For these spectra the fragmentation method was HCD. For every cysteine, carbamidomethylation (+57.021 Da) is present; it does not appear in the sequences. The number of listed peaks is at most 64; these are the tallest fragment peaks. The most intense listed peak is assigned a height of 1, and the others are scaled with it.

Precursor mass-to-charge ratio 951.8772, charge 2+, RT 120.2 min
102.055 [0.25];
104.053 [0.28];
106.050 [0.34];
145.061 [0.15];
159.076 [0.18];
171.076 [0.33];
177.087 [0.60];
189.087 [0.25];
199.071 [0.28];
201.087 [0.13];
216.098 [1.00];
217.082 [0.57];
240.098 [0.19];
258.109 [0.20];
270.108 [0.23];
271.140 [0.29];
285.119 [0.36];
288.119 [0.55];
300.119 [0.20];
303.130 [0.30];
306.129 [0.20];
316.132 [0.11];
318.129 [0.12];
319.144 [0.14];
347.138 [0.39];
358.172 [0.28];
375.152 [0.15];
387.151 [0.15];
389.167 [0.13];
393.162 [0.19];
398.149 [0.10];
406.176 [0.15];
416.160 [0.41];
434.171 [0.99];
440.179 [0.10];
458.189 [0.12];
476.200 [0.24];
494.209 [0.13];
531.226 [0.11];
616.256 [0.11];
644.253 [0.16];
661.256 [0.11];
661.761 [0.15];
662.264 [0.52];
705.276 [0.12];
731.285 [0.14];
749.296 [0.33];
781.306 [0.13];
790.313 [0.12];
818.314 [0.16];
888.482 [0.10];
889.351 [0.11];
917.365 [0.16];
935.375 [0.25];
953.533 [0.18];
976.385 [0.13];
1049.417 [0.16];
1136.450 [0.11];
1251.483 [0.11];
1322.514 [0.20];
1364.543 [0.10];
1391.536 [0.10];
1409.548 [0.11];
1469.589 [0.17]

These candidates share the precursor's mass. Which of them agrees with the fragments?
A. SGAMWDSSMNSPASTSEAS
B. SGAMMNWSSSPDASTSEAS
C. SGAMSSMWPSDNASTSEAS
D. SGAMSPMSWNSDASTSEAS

SGAMSPMSWNSDASTSEAS, candidate D. Number of matched b and y ions: 11 for A, 12 for B, 14 for C and 19 for D.

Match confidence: firm, 99%
Interpreted peaks:
| m/z | ion |
|---|---|
| 106.05 | y1 |
| 177.09 | y2 |
| 306.13 | y3 |
| 393.16 | y4 |
| 494.21 | y5 |
| 1469.59 | y14 |
| 145.06 | b2 |
| 216.10 | b3 |
| 347.14 | b4 |
| 434.17 | b5 |
| 531.23 | b6 |
| 662.26 | b7 |
| 749.30 | b8 |
| 935.38 | b9 |
| 1049.42 | b10 |
| 1136.45 | b11 |
| 1251.48 | b12 |
| 1322.51 | b13 |
| 1409.55 | b14 |
| 159.08 | y2-H2O |
| 288.12 | y3-H2O |
| 375.15 | y4-H2O |
| 476.20 | y5-H2O |
| 416.16 | b5-H2O |
| 644.25 | b7-H2O |
| 731.29 | b8-H2O |
| 917.37 | b9-H2O |
| 1391.54 | b14-H2O |
| 319.14 | a4 |
| 406.18 | a5 |
| 171.08 | ST-H2O internal |
| 189.09 | ST internal |
| 199.07 | SE-H2O internal |
| 201.09 | EA internal |
| 217.08 | SE internal |
| 300.12 | TSE-H2O internal |
| 316.13 | MSP internal |
| 318.13 | TSE internal |
| 389.17 | TSEA internal |
| 616.26 | PMSWN internal |
| 102.06 | imm E |
| 104.05 | imm M |